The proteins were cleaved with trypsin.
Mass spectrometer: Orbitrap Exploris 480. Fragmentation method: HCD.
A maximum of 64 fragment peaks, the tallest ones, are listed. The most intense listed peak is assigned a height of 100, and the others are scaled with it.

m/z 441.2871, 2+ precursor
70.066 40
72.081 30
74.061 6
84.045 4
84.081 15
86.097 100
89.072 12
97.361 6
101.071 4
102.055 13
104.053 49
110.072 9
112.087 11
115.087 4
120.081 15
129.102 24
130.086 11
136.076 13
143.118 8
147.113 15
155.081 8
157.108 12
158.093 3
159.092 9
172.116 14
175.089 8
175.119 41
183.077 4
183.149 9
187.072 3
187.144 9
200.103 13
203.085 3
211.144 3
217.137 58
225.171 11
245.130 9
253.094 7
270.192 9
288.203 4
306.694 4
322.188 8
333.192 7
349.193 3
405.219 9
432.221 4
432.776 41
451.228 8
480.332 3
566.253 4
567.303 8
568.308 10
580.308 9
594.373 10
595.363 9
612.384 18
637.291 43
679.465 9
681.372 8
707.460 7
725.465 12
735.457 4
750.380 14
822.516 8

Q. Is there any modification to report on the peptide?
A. No reportable modification.

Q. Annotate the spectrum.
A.
| m/z | ion |
|---|---|
| 175.12 | y1 +R |
| 288.20 | y2 +L |
| 612.38 | y5 +PLN |
| 306.69 | y5++ |
| 725.47 | y6 +L |
| 270.19 | b2 +RL |
| 480.33 | b4 +PL |
| 594.37 | b5 +N |
| 707.46 | b6 +L |
| 157.11 | y1-H2O |
| 158.09 | y1-NH3 |
| 595.36 | y5-NH3 |
| 679.47 | a6 |
| 432.78 | p-NH3++ |
| 70.07 | immonium P |
| 86.10 | immonium L/I |
| 112.09 | immonium R-NH3 |

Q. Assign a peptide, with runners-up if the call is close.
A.
1. RLPLNLR, probability 0.95

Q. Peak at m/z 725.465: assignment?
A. The identity of the m/z 725.465 peak is y6: the last 6 residues (LPLNLR), charge 1+.

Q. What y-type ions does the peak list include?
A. y1, y2, y5 and y6.